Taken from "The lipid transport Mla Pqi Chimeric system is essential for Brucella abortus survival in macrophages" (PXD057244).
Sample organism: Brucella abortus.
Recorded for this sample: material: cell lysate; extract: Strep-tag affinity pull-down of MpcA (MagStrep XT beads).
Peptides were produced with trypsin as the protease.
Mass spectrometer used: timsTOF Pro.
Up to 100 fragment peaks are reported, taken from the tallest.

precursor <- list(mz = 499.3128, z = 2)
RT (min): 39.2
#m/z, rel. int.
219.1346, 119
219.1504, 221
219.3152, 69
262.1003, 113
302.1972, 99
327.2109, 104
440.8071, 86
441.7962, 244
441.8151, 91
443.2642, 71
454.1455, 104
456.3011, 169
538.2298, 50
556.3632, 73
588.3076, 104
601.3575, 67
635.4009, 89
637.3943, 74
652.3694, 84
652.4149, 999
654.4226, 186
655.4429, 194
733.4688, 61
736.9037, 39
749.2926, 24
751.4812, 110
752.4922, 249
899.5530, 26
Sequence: VFVPVLAPR, almost certain, 99%
Mods: none | Formula: C49H80N12O10 | Theoretical neutral mass: 996.6120 Da | Explained intensity: 40% | Residues the ladder does not order: V1-F2, L6-R9
Marked peaks: {"219.15": "a2", "443.26": "b4", "456.30": "y4", "652.41": "y6", "751.48": "y7"}